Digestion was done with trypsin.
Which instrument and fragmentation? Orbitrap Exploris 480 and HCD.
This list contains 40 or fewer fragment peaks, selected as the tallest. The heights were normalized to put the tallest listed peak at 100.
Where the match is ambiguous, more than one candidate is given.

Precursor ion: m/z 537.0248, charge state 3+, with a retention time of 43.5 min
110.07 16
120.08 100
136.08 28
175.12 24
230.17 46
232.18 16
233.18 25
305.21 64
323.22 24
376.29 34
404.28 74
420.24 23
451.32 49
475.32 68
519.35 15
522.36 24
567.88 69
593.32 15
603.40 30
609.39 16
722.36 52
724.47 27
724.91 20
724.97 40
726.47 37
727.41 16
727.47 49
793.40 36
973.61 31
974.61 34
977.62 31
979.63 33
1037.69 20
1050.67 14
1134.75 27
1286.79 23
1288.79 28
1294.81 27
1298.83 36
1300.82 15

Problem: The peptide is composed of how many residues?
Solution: 7 amino acid residues.

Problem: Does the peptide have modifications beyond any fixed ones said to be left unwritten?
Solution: Yes, it carries a TMTpro tag on the N-terminus, a TMTpro tag on K6 and a TMTpro tag on K7.

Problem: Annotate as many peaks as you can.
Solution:
- y1+, 451.32
- y4+, 1037.69
- y4++, 519.35
- y5+, 1134.75
- y5++, 567.88
- y6++, 603.40
- b1+, 404.28
- b2+, 475.32
- a1+, 376.29
- intact tag, 305.21

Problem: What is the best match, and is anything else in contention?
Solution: (+304.21)-VAPPGK(+304.21)K(+304.21)
Estimated confidence: near certain, 98%

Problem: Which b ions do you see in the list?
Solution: b1 and b2.